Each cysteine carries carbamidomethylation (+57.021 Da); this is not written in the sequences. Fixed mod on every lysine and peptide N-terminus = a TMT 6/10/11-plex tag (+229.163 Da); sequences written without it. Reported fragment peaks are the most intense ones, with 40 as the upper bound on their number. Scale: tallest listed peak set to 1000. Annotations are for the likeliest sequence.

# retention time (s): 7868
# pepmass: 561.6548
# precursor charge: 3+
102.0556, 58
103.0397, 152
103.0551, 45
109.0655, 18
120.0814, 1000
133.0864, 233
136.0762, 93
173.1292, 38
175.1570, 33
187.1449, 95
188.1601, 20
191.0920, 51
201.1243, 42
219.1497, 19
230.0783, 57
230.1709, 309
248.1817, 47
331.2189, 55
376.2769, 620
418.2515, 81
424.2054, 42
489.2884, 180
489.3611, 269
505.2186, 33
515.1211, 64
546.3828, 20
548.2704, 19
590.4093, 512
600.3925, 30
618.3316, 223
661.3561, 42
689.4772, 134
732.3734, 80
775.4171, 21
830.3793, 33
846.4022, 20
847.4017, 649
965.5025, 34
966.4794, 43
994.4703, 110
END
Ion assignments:
y1 376.2769
y2 489.3611
y3 590.4093
y4 689.4772
b1 331.2189
b2 418.2515
b3 489.2884
b4 618.3316
b5 732.3734
b6 847.4017
b7 994.4703
b6-NH3 830.3793
a7 966.4794
int. VT-CO 173.1292
int. VT 201.1243
int. ND 230.0783
imm(E) 102.0556
imm(F) 120.0814
cleaved tag 230.1709
Putative peptide: TSAENDFVTIK
P(correct): 99%
Elemental formula: C69[13C]8H125N15[15N]2O24 | Monoisotopic mass: 1681.9292 Da | Precursor mass error: +7.9 ppm | Matched intensity: 80% | Cleavages seen: 10 of 10 | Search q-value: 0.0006 | Protein: Keratin, type II cytoskeletal 2 epidermal (Krt2, Q3TTY5)

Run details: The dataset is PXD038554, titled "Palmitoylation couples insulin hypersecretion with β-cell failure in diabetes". Source organism: Mus musculus. The sample: material: pancreatic islets; extract: acyl-RAC palmitoylated protein enrichment. Digested with trypsin. Analysis was carried out on Q Exactive HF.